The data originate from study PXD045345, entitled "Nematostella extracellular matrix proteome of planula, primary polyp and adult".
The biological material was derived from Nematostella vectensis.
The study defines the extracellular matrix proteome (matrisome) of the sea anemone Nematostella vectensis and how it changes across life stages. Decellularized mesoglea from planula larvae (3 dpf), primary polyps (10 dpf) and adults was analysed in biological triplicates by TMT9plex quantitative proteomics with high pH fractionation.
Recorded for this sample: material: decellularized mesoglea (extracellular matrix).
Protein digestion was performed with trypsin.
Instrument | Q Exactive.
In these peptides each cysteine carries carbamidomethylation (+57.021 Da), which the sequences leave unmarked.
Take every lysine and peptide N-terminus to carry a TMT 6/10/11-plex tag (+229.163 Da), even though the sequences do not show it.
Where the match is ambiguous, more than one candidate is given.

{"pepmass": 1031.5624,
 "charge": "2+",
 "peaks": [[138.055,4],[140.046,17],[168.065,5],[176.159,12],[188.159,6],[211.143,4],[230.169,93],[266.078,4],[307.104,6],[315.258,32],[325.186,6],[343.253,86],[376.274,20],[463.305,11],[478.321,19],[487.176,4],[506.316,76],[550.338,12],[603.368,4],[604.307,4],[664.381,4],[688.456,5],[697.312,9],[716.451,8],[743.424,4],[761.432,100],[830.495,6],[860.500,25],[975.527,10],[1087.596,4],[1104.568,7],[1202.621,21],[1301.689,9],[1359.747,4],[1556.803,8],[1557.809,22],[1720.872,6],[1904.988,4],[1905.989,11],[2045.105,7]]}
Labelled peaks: y1 +K at 376.274, y2 +S at 463.305, y3 +S at 550.338, y4 +N at 664.381, y5 +P at 761.432, y6 +V at 860.500, y7 +D at 975.527, y8 +E at 1104.568, y12 at 1556.803, b1 +L at 343.253, b2 +Y at 506.316, b3 +P at 603.368, b4 +L at 716.451, b5 +N at 830.495, b7 +QE at 1087.596, b8 +D at 1202.621, b9 +V at 1301.689, y5-H2O at 743.424, a1 at 315.258, a2 at 478.321, a4 at 688.456, PL internal at 211.143, PLN internal at 325.186, NQED internal at 487.176, PLNQED internal at 697.312, intact tag at 230.169
Best hit: LYPLNQEDVPNSSK (confident)
Elemental formula: C86[13C]8H150N20[15N]2O29
Theoretical neutral mass: 2061.1148 Da
Share of listed intensity explained: 84%
Bond coverage: 13 of 13
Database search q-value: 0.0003
Protein: Translation initiation factor eIF2B subunit alpha (NEMVEDRAFT_v1g246207, A7SMK4)
Protein positions: 239-252
Species: Nematostella vectensis
Residues the ladder does not order: none